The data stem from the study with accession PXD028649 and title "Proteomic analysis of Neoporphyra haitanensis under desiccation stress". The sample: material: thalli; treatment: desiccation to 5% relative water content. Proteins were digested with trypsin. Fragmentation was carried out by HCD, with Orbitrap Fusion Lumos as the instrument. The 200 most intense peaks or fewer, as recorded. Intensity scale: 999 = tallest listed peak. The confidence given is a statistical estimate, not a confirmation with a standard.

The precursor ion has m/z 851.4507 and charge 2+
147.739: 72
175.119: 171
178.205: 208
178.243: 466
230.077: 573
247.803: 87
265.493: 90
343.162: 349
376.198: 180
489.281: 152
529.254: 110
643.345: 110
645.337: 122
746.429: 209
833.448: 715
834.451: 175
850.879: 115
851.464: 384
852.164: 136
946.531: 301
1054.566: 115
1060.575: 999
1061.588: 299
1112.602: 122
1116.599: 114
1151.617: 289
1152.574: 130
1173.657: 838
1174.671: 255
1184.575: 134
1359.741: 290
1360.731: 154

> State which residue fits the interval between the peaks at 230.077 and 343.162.
A residue mass of 113.084, that of leucine or isoleucine (L/I), matches the observed gap of 113.085.

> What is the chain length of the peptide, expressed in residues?
The peptide has 16 residues.

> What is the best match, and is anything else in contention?
DNLWLNLSTGVIGSGR (prob. 0.99)

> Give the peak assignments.
175.119 is y1 | 230.077 is b2 | 343.162 is b3 | 376.198 is y4 | 489.281 is y5 | 833.448 is y9 | 834.451 is y9 iso1 | 946.531 is y10 | 1060.575 is y11 | 1173.657 is y12 | 1359.741 is y13